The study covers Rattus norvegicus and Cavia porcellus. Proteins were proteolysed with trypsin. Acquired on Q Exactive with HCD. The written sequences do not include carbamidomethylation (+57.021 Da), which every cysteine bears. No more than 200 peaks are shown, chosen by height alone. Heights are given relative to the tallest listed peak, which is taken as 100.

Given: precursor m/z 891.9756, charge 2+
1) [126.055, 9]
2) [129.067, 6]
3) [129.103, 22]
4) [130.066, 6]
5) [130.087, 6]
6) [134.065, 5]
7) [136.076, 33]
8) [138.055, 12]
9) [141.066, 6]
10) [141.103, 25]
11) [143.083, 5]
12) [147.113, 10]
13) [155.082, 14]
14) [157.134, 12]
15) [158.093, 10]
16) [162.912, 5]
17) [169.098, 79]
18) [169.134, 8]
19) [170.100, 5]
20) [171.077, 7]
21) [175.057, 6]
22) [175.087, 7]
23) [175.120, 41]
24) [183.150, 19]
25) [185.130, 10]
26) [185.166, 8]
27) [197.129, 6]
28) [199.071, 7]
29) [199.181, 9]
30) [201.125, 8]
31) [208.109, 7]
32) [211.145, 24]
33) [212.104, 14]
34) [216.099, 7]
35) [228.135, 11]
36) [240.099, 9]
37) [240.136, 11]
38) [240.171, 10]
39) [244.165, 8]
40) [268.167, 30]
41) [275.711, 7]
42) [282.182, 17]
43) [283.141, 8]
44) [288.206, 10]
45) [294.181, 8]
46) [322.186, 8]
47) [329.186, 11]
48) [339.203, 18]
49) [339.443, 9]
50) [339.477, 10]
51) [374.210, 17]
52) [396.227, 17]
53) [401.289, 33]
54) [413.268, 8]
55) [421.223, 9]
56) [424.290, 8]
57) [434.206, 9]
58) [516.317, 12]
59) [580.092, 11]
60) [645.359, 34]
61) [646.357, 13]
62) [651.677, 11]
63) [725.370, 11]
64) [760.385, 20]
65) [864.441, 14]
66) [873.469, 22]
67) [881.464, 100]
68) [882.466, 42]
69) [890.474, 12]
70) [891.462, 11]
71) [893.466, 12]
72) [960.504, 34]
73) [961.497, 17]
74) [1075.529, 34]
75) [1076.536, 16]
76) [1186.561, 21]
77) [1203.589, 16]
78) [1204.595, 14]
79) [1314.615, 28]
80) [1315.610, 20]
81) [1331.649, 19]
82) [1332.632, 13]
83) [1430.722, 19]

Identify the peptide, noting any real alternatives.
ALPAVQQDSLDEDLIR
ID confidence: confident
Could also be: none

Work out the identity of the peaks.
a2 (157.134); y1-NH3 (158.093); y1 (175.120); b2 (185.130); int. PAV (268.167); b3 (282.182); y2 (288.206); int. PAVQ (396.227); y3 (401.289); y4 (516.317); y5 (645.359); y5 isotope (646.357); y6 (760.385); y7 (873.469); y8 (960.504); y9 (1075.529); y9 isotope (1076.536); y10-NH3 (1186.561); y10 (1203.589); y10 isotope (1204.595); y11-NH3 (1314.615); y11-NH3 isotope (1315.610); y11 (1331.649); y12 (1430.722)

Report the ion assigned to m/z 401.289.
The peak at m/z 401.289 comes from y3, that is, the last 3 residues (LIR), charge 1+.

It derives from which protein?
Ubiquitin-like modifier-activating enzyme 1 (UBA1, H0UZR6, Cavia porcellus), residues 369 to 384.

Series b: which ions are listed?
b2 and b3.